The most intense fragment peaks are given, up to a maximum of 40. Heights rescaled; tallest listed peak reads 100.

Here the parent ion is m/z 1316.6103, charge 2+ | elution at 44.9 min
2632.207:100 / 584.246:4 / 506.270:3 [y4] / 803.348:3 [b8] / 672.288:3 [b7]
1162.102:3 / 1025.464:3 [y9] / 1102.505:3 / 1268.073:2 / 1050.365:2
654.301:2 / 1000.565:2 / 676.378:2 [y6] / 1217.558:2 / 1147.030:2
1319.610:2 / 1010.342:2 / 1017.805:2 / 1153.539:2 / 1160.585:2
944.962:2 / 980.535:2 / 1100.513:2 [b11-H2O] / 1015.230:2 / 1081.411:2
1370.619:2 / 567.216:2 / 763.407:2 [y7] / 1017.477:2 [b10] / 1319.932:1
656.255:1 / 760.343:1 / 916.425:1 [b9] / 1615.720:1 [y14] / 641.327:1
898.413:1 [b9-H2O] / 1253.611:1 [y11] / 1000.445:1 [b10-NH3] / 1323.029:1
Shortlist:
* EAQNSAAMLTTFNEVDM(+15.99)SAVM(+15.99)ALR [90%]
Calculated mass: 2631.1979 Da
Bonds covered: 9 of 23
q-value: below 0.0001
From protein: Dihydrolipoyllysine-residue succinyltransferase component of 2-oxoglutarate dehydrogenase complex (sucB, A0A0H3C529)
Protein positions: 191-214
Stretches of unproven order: E1-A7, T11-N13, E14-V15, D16-M17, A19-V20, M21-R24

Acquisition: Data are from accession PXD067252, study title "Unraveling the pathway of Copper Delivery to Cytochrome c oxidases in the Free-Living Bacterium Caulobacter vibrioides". Material from Caulobacter vibrioides NA1000 was analysed. The sample: strain: NA1000; material: whole cells. The enzyme used for digestion was trypsin. The instrument used was timsTOF Pro.